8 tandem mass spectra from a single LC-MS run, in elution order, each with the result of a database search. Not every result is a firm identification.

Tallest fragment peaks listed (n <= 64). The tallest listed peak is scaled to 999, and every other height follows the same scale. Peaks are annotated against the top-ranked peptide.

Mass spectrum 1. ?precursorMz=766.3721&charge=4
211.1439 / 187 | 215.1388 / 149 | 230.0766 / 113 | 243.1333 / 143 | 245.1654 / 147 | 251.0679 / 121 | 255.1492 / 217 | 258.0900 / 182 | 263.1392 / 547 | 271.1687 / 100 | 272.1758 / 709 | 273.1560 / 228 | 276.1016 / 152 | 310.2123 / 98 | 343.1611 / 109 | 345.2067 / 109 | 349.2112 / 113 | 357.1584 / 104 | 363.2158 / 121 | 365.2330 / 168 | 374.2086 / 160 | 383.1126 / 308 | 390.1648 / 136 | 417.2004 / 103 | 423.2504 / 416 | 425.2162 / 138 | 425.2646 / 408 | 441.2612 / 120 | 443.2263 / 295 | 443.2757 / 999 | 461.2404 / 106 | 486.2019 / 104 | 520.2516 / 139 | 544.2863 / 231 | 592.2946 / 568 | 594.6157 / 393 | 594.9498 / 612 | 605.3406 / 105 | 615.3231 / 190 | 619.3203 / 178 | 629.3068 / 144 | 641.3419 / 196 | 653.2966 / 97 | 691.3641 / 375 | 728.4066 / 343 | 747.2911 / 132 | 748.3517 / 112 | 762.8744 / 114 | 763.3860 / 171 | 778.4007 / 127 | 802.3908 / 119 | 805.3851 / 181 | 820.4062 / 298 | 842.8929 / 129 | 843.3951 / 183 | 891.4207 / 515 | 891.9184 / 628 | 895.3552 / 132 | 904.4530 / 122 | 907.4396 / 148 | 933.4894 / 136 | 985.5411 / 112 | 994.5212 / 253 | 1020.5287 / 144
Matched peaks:
592.2946,y6+
691.3641,y7+
820.4062,y8+
641.3419,y19+++
895.3552,b8+
802.3908,y8-H2O+
230.0766,b2+
343.1611,b3+
Assignment: NDLGMSNYPM(+15.99)VPGHEVVGEVVEVGSDVSK via the M+2 peak
How sure: 40%
Not ruled out: NDLGMSNYPMVP(+15.99)GHEVVGEVVEVGSDVSK via the M+2 peak (35%); NDLGM(+15.99)SNYPMVPGHEVVGEVVEVGSDVSK via the M+2 peak (10%)
Localization is not certain.
Precursor neutral mass: 3061.459 Da (M+2 peak)

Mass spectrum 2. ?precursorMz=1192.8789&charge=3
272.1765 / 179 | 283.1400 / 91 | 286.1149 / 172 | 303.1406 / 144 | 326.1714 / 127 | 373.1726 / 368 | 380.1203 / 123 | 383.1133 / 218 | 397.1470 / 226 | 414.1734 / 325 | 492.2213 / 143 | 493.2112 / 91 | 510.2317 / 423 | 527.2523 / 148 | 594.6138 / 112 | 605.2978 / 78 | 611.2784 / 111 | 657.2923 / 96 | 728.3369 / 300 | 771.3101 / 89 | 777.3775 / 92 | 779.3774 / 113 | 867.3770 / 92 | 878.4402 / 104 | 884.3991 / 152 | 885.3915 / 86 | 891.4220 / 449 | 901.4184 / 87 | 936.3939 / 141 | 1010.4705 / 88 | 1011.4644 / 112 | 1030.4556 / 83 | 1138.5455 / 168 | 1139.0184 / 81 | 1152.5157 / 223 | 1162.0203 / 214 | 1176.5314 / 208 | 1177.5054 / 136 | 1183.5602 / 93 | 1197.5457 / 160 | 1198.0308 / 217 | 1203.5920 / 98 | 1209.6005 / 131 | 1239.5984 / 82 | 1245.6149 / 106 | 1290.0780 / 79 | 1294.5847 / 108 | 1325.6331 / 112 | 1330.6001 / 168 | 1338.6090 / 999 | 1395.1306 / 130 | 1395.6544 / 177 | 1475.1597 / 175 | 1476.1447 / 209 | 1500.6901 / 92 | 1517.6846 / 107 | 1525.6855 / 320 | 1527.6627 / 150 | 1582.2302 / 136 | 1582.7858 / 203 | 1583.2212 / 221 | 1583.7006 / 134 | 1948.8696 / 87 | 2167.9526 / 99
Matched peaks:
1338.6090,y23++
510.2317,y5+
373.1726,y4+
414.1734,b4+
1525.6855,y26++
728.3369,y7+
397.1470,b4-NH3+
1162.0203,y19++
1475.1597,y25++
286.1149,b3+
1197.5457,y20++
884.3991,b8-NH3+
527.2523,b5+
492.2213,y5-H2O+
1582.2302,y27++
1395.1306,y24++
611.2784,b6-NH3+
657.2923,y6+
1183.5602,b11+
283.1400,int. PGQ
771.3101,b7-NH3+
901.4184,b8+
1290.0780,y22++
Assignment: NNGQITC(+57.02)LPGQAPC(+57.02)LNRDEYVFWDAFHPGEA
How sure: 90%
Theoretical neutral mass: 3575.5987 Da; Bonds covered: 13 of 30; Precursor neutral mass: 3575.615 Da

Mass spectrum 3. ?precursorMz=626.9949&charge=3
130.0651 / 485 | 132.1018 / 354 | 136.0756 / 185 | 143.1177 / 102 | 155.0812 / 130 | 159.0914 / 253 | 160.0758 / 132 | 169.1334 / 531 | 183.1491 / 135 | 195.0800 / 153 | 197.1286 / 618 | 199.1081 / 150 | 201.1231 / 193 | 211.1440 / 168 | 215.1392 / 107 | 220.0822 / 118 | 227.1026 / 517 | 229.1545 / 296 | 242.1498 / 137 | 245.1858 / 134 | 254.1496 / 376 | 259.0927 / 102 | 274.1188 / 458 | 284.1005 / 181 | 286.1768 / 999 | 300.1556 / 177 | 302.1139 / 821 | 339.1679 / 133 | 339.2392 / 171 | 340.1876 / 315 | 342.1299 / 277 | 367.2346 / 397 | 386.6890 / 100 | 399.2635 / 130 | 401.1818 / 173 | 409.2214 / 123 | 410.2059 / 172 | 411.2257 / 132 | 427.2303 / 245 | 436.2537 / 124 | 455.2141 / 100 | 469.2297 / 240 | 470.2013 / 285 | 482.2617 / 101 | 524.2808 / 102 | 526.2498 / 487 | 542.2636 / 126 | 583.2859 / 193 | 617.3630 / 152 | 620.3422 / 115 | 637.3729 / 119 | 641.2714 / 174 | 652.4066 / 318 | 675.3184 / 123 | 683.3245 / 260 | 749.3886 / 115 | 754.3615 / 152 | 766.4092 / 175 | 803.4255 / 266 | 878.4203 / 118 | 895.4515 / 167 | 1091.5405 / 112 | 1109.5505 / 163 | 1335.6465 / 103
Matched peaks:
132.1018,y1+
427.2303,b4+
766.4092,b7+
410.2059,b4-NH3+
895.4515,b8+
1109.5505,b10+
242.1498,b2+
245.1858,y2+
339.1679,b3-NH3+
409.2214,b4-H2O+
637.3729,b6+
878.4203,b8-NH3+
749.3886,b7-NH3+
620.3422,b6-NH3+
1091.5405,b10-H2O+
1335.6465,b12+
524.2808,b5+
Assignment: QLNAPLEEVDPEIADII
How sure: 99%
Theoretical neutral mass: 1877.9622 Da; Bonds covered: 10 of 16; Precursor neutral mass: 1877.963 Da

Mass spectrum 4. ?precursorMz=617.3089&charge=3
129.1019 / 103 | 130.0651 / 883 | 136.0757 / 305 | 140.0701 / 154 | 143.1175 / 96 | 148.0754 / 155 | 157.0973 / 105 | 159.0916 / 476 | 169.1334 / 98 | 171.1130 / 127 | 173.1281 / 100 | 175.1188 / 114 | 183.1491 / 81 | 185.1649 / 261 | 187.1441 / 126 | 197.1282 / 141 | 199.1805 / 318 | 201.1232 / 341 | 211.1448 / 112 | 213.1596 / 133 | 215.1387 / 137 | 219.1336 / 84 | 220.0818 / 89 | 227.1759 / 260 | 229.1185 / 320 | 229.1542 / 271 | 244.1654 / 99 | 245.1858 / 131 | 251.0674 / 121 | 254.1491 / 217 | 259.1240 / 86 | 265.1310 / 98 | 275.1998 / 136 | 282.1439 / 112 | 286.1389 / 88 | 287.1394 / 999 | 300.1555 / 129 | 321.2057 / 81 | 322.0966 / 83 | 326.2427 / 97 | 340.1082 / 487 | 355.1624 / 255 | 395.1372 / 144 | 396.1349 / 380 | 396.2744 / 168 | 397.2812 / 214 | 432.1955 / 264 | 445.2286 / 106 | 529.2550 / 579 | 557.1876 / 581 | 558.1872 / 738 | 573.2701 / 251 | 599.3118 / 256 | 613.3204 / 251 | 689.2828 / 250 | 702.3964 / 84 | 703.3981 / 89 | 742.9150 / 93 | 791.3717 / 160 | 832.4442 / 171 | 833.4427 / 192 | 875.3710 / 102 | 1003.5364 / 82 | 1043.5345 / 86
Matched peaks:
529.2550,y4+
159.0916,imm(W)
199.1805,a2+
432.1955,y3+
227.1759,b2+
689.2828,y5+
175.1188,y1+
875.3710,y6+
265.1310,y4++
326.2427,b3+
Assignment: LIVIDFTATWC(+57.02)PPC(+57.02)R via the M+1 peak
How sure: 99%
Theoretical neutral mass: 1847.9062 Da; Bonds covered: 7 of 14; Precursor neutral mass: 1848.905 Da (M+1 peak)

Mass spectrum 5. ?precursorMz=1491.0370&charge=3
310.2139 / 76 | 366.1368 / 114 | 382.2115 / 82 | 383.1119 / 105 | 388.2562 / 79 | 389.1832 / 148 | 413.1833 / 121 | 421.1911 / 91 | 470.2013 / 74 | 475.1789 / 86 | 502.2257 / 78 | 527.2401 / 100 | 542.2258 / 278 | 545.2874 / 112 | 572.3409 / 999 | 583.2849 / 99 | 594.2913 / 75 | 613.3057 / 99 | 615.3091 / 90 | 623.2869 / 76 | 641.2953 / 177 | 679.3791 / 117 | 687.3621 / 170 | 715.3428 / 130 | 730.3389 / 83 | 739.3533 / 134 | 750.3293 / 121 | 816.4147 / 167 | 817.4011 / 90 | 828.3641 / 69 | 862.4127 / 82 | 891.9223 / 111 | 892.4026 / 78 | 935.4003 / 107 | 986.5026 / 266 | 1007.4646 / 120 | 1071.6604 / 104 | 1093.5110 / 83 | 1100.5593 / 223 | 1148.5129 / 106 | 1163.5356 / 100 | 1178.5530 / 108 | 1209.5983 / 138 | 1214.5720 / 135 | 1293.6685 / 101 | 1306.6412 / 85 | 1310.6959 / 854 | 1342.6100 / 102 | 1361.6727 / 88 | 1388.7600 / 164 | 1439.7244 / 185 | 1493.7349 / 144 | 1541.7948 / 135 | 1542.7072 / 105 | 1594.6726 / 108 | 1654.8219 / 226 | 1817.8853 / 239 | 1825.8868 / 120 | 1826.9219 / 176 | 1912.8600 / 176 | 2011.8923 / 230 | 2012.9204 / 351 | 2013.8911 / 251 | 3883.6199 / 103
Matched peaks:
572.3409,y5+
1310.6959,y12+
542.2258,int. PWEE
986.5026,y9+
1817.8853,y16+
2011.8923,b16+
1654.8219,y15+
1100.5593,y10+
1439.7244,y13+
641.2953,int. PWEEV
1912.8600,b15+
687.3621,y6+
816.4147,y7+
413.1833,int. PWE
750.3293,b6+
1293.6685,y12-NH3+
421.1911,b3+
382.2115,int. PLNG
388.2562,y3+
Assignment: C(+57.02)IFSNQGYWYLDHLDVPWEEVYNTEPLNGIEDPSLQK via the M+2 peak
How sure: 90%
Theoretical neutral mass: 4468.0634 Da; Bonds covered: 14 of 36; Precursor neutral mass: 4470.089 Da (M+2 peak)

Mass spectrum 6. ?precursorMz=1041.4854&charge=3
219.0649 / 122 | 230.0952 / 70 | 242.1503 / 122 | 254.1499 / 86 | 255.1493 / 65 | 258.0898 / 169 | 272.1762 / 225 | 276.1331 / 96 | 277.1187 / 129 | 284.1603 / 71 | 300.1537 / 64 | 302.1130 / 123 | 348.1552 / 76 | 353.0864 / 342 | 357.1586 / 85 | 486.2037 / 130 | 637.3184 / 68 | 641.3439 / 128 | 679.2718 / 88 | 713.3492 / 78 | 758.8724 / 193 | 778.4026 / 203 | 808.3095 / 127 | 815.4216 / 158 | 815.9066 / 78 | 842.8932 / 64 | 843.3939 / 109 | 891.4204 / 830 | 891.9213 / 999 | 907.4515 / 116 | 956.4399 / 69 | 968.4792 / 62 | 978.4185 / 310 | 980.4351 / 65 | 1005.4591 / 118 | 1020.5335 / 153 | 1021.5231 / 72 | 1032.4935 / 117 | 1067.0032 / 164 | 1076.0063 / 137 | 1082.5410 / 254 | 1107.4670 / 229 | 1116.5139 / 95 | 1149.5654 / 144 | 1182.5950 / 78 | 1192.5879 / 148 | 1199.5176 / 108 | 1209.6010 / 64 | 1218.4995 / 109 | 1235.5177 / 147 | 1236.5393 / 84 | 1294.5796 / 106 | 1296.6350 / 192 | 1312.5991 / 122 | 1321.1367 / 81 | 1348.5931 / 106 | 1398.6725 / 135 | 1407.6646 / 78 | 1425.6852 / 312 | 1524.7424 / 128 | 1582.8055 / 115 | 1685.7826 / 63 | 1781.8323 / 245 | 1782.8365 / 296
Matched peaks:
1425.6852,b14+
978.4185,y8+
1082.5410,y18++
1107.4670,y9+
1235.5177,y10+
808.3095,y6+
1312.5991,b13+
1218.4995,y10-NH3+
1199.5176,b12+
1294.5796,b13-H2O+
1348.5931,y11+
679.2718,y5+
1407.6646,b14-H2O+
713.3492,b14++
348.1552,int. FEA
300.1537,int. EGL
Assignment: EADTSASTGHELLLFEALQEGLEEEMDR via the M+2 peak
How sure: 90%
Theoretical neutral mass: 3119.4241 Da; Bonds covered: 10 of 27; Precursor neutral mass: 3121.434 Da (M+2 peak)

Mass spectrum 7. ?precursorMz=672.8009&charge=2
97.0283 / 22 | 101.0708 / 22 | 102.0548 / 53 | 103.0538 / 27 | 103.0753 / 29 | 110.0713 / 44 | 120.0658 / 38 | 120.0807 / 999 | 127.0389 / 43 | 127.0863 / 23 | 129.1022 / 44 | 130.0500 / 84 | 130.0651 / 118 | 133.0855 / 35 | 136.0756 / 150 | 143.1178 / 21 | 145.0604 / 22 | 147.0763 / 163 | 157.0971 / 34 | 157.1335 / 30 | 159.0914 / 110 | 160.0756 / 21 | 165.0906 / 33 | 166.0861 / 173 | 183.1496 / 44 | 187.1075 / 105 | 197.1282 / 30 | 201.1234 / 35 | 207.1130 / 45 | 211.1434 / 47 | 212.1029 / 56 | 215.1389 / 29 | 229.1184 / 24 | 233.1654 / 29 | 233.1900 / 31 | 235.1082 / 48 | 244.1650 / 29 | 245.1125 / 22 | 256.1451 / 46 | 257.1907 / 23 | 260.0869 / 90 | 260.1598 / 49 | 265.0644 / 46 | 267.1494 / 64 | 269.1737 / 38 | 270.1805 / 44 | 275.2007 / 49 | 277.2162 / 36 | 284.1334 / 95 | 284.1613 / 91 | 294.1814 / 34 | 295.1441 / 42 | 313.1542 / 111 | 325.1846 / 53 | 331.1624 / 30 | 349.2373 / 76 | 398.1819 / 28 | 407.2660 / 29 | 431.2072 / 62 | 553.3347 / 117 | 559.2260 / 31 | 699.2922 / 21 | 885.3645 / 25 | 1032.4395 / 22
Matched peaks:
120.0807,imm(F)
166.0861,y1+
313.1542,y2+
159.0914,imm(W)
260.0869,b3+
431.2072,int. PWF
102.0548,imm(E)
295.1441,y2-H2O+
398.1819,int. NPW
885.3645,b8+
1032.4395,b9+
145.0604,b2+
699.2922,b7+
Assignment: SGDVENPWFFF
How sure: 70%
Precursor neutral mass: 1343.587 Da

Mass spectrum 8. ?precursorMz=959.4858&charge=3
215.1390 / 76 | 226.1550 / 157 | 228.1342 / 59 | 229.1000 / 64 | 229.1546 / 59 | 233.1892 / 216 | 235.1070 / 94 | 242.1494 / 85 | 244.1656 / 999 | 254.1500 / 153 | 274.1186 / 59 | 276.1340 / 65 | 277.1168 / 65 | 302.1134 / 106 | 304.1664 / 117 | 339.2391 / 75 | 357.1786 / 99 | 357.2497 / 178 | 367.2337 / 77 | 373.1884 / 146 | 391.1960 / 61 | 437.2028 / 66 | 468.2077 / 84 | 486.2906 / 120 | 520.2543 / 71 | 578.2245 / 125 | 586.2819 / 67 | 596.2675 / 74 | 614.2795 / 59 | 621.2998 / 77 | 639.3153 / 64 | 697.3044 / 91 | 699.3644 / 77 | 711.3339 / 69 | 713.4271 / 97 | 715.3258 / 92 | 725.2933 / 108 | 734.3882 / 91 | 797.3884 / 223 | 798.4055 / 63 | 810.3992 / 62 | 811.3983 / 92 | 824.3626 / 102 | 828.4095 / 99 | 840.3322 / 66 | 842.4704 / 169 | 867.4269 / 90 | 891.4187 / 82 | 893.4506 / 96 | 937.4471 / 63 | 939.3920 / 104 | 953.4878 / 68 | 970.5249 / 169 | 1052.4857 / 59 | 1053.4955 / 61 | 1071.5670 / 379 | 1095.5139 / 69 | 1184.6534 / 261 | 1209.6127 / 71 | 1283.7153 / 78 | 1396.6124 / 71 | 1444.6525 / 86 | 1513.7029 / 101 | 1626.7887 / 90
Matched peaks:
244.1656,y2+
1071.5670,y9+
1184.6534,y10+
357.2497,y3+
842.4704,y7+
970.5249,y8+
226.1550,y2-H2O+
373.1884,b4-H2O+
578.2245,int. PMYGE
486.2906,y4+
304.1664,b3+
725.2933,int. PMYGEF
357.1786,int. ENI
713.4271,y6+
235.1070,int. FS
734.3882,b7-H2O+
867.4269,b8+
1444.6525,b13+
1283.7153,y11+
621.2998,b6-H2O+
215.1390,int. TL
339.2391,y3-H2O+
520.2543,b5-H2O+
1095.5139,b10+
953.4878,y8-NH3+
277.1168,int. EF
639.3153,b6+
229.1000,int. PM
391.1960,b4+
1053.4955,y18-NH3++
228.1342,int. NI
Assignment: GVFSFTLDPMYGEFVLTQENIEIPK via the M+2 peak
How sure: 99%
Theoretical neutral mass: 2873.4197 Da; Bonds covered: 15 of 24; Precursor neutral mass: 2875.436 Da (M+2 peak)

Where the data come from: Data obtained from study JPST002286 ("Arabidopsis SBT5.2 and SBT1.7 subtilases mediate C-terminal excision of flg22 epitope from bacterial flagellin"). The study sought Arabidopsis apoplastic proteases that cleave bacterial flagellin at the C-terminus of the flg22 epitope. Proteins secreted into submerged culture medium were separated by native two-dimensional electrophoresis, active gel pieces were found with a fluorescence-quenching substrate and identified by in-gel digestion proteomics. Flagellin digests made with medium from wild-type and subtilase mutant plants were compared, and the leaf apoplast proteome was compared with the submerged culture medium proteome. Conditions of this sample: organism: Arabidopsis thaliana; strain: Columbia; material: leaf apoplastic fluid; genotype: wild type; extract: Lys-C/trypsin digest. Enzymatic digestion was performed using trypsin. Precursors were fragmented using HCD; instrument: Q Exactive.